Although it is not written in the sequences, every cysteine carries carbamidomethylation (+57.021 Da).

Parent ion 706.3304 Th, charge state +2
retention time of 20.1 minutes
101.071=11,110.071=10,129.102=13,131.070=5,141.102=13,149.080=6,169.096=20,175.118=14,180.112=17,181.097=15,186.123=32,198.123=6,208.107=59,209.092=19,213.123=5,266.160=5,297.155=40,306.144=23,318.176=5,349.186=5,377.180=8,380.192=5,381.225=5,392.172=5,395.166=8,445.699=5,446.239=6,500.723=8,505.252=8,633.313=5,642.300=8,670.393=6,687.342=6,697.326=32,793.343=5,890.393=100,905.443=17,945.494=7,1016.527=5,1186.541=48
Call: QPPAQPCQLCGR - 0.99
PTMs: only the fixed ones
Elemental formula: C57H94N20O18S2
Calculated mass: 1410.6496 Da
From protein: Zinc finger protein 428 (ZNF428, Q96B54)
Location: 87-98
Neutral mass: 1410.646 Da
Annotated peaks:
- 101.071: a1+
- 141.102: int PA-CO
- 169.096: int PA
- 175.118: y1+
- 198.123: a2+
- 208.107: b2-H2O+
- 209.092: b2-NH3+
- 297.155: int PAQ
- 306.144: b3-NH3+
- 377.180: b4-NH3+
- 392.172: y3+
- 445.699: y7++
- 505.252: y4+
- 633.313: y5+
- 642.300: y11++
- 697.326: precursor-H2O++
- 793.343: y6+
- 890.393: y7+
- 1186.541: y10+

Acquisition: The biological material was derived from Homo sapiens. Sample conditions: run type: fraction series; strain: MHCC97H; material: cells; health: hepatocellular carcinoma; method: Q Exactive, data-dependent LC-MS/MS. Precursors were fragmented using HCD.